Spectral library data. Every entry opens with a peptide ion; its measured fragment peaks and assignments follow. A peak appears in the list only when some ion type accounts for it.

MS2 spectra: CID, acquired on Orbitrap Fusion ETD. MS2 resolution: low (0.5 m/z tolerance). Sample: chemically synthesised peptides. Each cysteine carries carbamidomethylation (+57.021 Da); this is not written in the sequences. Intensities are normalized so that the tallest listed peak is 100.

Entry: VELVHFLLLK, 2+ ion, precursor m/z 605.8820
201.14 [14.8] <a2>
229.06 [33.2] <b2>
260.05 [5.2] <y2>
342.13 [41.2] <b3>
373.26 [8.7] <y3>
385.72 [17.8] <y6²⁺>
413.23 [10.8] <a4>
435.32 [9.3] <y7²⁺>
441.11 [8.7] <b4>
486.25 [10.1] <y4>
491.76 [81.0] <y8²⁺>
547.36 [14.7] <y9-H2O²⁺>
550.28 [9.1] <a5>
556.41 [26.9] <y9²⁺>
560.23 [4.2] <b5-H2O>
596.61 [42.7] <precursor-H2O²⁺>
633.34 [36.9] <y5>
634.31 [6.2] <y5 M+1>
725.32 [12.7] <b6>
770.44 [100.0] <y6>
771.40 [21.6] <y6 M+1>
838.33 [14.6] <b7>
839.44 [3.4] <b7 M+1>
869.43 [49.5] <y7>
870.50 [12.0] <y7 M+1>
933.48 [4.3] <b8-H2O>
951.45 [27.3] <b8>
952.45 [5.1] <b8 M+1>
965.53 [3.5] <y8-NH3>
982.53 [49.4] <y8>
983.53 [14.4] <y8 M+1>
1064.55 [27.2] <b9>
1065.69 [6.3] <b9 M+1>
How sure: near certain, 99%

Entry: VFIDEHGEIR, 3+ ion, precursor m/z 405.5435
120.01 [3.0] <Imm-F>
219.07 [15.7] <a2>
247.05 [11.4] <b2>
361.77 [3.0] <y6-H2O²⁺>
370.60 [5.4] <y6²⁺>
428.33 [5.7] <y7²⁺>
475.26 [3.1] <b4>
476.20 [1.0] <b4 M+1>
484.86 [100.0] <y8²⁺>
558.22 [15.9] <y9²⁺>
How sure: near certain, 99%

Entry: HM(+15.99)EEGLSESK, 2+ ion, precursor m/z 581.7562
234.07 [19.3] <y2>
285.04 [11.4] <b2>
450.18 [10.6] <y4>
513.22 [17.4] <y9²⁺>
543.16 [6.8] <b4>
563.38 [28.1] <y5>
564.22 [10.2] <y5 M+1>
572.54 [100.0] <precursor-H2O²⁺>
620.26 [11.4] <y6>
713.17 [9.7] <b6>
714.09 [4.1] <b6 M+1>
749.32 [11.9] <y7>
860.31 [7.4] <y8-H2O>
878.29 [43.0] <y8>
879.32 [9.8] <y8 M+1>
911.23 [9.4] <b8-H2O>
929.22 [33.4] <b8>
930.28 [8.6] <b8 M+1>
1016.30 [10.8] <b9>
1025.32 [30.3] <y9>
1026.30 [7.9] <y9 M+1>
How sure: near certain, 99%

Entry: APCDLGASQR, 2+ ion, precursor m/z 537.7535
303.13 [3.1] <y2>
329.06 [8.2] <b3>
373.05 [8.2] <y3-NH3>
373.98 [1.3] <y3-NH3 M+1>
390.13 [17.3] <y3>
391.14 [2.0] <y3 M+1>
444.21 [17.5] <b4 or y4-NH3>
453.73 [24.6] <y8²⁺>
461.19 [11.0] <y4>
462.05 [2.0] <y4 M+1>
502.30 [100.0] <y9²⁺>
518.19 [53.5] <y5>
519.24 [9.8] <y5 M+1>
528.49 [21.0] <precursor-H2O²⁺>
557.17 [13.5] <b5>
558.20 [1.9] <b5 M+1>
631.33 [24.1] <y6>
632.30 [4.2] <y6 M+1>
657.20 [2.5] <a7>
667.20 [2.4] <b7-H2O>
685.17 [4.9] <b7>
686.19 [1.1] <b7 M+1>
746.31 [25.1] <y7>
747.28 [5.0] <y7 M+1>
906.29 [27.1] <y8>
907.26 [7.3] <y8 M+1>
How sure: near certain, 99%

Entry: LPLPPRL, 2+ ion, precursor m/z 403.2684
183.06 [9.7] <a2>
211.07 [23.5] <b2>
288.12 [5.3] <y2>
296.25 [2.5] <a3>
298.13 [14.9] <y5²⁺>
324.14 [37.2] <b3>
346.74 [37.5] <y6²⁺>
368.13 [3.7] <y3-NH3>
385.02 [52.4] <y3>
386.05 [10.1] <y3 M+1>
393.95 [22.4] <precursor-H2O²⁺>
482.25 [100.0] <y4>
483.16 [18.7] <y4 M+1>
595.31 [20.6] <y5>
596.20 [4.0] <y5 M+1>
692.34 [4.5] <y6>
How sure: very likely, 90%